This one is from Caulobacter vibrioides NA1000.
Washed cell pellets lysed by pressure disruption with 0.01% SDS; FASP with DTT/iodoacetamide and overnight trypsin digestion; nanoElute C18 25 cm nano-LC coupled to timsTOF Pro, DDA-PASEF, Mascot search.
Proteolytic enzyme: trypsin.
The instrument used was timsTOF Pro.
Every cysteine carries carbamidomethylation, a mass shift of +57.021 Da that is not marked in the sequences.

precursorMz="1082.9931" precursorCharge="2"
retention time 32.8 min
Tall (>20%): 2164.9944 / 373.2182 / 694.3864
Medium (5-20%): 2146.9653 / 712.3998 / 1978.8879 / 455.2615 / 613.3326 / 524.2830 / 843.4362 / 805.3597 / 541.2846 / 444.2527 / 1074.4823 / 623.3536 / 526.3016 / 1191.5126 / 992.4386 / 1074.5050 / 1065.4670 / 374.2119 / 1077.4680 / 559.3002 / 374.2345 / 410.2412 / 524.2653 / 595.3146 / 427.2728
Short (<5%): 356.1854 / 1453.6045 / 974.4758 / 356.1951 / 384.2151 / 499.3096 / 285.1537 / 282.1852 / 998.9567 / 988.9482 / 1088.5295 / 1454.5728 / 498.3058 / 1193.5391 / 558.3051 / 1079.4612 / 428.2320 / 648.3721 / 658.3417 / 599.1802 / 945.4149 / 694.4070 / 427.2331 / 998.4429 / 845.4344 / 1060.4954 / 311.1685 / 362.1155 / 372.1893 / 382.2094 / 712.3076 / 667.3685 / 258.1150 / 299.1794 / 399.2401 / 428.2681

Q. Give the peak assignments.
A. 373.22: y3 +PTR, 444.25: y4 +A, 558.31: y5 +N, 805.36: y7 +SC, 1077.47: y10 +SGQ, 1191.51: y11 +N, 1453.60: y13 +MM, 285.15: b4, 455.26: b6 +GI, 526.30: b7 +A, 613.33: b8 +S, 712.40: b9 +V, 843.44: b10 +M, 974.48: b11 +M, 1088.53: b12 +N, 356.20: y3-NH3, 427.23: y4-NH3, 988.95: y20-H2O^2, 595.31: b8-H2O, 694.39: b9-H2O, 498.31: a7, 1074.48: parent-NH3^2, 2164.99: parent

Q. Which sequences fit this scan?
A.
1) AVGGGIASVMMNSGQSCNAPTR, probable, 85%
2) AVAGGVASVMMNSGQSCNAPTR, unlikely, 10%
Different peptides fit this precursor.

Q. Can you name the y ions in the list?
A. y3, y4, y5, y7, y10, y11 and y13.